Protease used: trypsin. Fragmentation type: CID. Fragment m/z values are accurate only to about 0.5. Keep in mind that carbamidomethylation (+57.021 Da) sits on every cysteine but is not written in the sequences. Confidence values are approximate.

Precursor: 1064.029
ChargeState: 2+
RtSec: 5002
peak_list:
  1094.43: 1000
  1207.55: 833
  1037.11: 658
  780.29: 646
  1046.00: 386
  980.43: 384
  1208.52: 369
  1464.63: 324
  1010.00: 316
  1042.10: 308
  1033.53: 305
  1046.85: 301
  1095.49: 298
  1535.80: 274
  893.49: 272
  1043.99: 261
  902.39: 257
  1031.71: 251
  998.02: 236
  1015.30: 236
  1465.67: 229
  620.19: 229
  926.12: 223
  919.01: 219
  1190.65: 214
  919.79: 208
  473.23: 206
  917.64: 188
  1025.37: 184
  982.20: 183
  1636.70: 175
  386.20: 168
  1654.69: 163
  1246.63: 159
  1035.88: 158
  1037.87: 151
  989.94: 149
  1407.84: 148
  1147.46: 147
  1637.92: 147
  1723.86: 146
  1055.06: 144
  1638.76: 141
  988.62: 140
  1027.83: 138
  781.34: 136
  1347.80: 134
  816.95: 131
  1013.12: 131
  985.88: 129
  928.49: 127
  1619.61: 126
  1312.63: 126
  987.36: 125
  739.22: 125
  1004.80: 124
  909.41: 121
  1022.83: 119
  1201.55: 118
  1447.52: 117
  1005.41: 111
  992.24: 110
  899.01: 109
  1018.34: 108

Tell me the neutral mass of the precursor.
The value is 2126.043 Da, the product of (m/z − 1.00728) and 2.

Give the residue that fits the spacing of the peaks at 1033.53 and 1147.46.
The gap comes to 113.93. The residue that fits is asparagine (N), residue mass 114.04.

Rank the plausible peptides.
LYSLDAGSIINSLCFSPNR 0.99

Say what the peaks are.
y3 (386.20) | y4 (473.23) | y5 (620.19) | y6 (780.29) | y7 (893.49) | y8 (980.43) | y9 (1094.43) | y10 (1207.55) | y13 (1464.63) | y14 (1535.80) | y17^2 (926.12) | b10 (1033.53) | b11 (1147.46) | b13 (1347.80) | b15 (1654.69) | b9-H2O (902.39) | b15-H2O (1636.70) | b16-H2O (1723.86) | parent-H2O^2 (1055.06) | y6 iso1 (781.34) | y9 iso1 (1095.49) | y10 iso1 (1208.52) | y13 iso1 (1465.67)

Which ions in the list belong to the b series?
b10, b11, b13 and b15.

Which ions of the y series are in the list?
y3, y4, y5, y6, y7, y8, y9, y10, y13, y14 and y17.